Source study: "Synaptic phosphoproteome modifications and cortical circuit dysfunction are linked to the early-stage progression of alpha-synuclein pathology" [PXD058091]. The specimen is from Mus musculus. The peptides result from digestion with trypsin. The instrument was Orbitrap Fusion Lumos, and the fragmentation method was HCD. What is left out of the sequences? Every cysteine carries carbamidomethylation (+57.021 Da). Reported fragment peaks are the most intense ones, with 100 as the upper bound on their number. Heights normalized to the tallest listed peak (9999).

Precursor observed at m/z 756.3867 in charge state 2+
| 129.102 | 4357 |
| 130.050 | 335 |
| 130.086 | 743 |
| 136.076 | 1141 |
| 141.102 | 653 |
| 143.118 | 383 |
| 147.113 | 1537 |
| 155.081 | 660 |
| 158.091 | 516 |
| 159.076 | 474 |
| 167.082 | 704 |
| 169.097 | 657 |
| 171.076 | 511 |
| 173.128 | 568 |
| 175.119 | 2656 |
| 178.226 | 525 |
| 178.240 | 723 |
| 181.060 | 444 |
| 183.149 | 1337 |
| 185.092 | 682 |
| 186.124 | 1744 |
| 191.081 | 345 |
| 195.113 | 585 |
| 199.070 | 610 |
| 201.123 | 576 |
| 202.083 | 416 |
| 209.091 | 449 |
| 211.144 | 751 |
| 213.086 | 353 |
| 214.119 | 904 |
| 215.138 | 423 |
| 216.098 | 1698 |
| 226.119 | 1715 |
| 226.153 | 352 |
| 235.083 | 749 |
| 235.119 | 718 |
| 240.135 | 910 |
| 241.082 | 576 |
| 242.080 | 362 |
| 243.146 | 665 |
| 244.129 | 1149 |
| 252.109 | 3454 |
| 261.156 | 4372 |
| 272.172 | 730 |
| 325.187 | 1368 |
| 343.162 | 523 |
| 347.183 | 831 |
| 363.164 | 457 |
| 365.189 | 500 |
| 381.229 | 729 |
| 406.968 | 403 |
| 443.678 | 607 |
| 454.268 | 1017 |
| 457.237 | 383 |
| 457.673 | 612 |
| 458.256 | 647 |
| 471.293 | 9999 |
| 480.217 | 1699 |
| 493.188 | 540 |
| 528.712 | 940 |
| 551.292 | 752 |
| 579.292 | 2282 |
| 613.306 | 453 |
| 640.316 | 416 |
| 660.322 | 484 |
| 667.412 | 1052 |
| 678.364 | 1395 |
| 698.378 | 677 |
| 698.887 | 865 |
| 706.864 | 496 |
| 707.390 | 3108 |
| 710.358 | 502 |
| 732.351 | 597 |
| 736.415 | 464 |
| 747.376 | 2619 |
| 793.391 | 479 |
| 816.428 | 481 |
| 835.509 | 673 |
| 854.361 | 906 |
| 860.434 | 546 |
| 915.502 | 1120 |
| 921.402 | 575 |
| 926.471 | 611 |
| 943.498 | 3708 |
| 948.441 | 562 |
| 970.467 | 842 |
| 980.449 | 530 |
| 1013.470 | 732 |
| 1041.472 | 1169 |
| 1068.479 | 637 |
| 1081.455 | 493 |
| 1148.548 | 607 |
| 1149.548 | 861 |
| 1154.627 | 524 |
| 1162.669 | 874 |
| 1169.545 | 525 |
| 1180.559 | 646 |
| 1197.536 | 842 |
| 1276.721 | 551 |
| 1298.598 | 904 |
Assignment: HNLDVVS[+79.9663]PVPINK (confident, 99%)
Mass error: +2.9 ppm
Matched intensity: 52%
Source protein: Rho GTPase-activating protein 5 (Arhgap5, P97393)
Protein positions: 759-771
Neutral mass: 1510.759 Da
Residues whose order the peaks leave open: H1-N2, P8-V9, P10-I11
Peak assignments:
147.11	y1
261.16	y2
471.29	y4
667.41	y6
252.11	b2
365.19	b3
480.22	b4
579.29	b5
678.36	b6
1041.47	b9
129.10	y1-H2O
130.09	y1-NH3
243.15	y2-H2O
244.13	y2-NH3
454.27	y4-NH3
835.51	y8-H3PO4
1162.67	y11-H3PO4
1276.72	y12-H3PO4
235.08	b2-NH3
347.18	b3-H2O
943.50	b9-H3PO4
551.29	a5
707.39	p-H3PO4++
747.38	p-H2O++
183.15	PI-CO internal
211.14	PI internal
325.19	PIN internal
343.16	NLD internal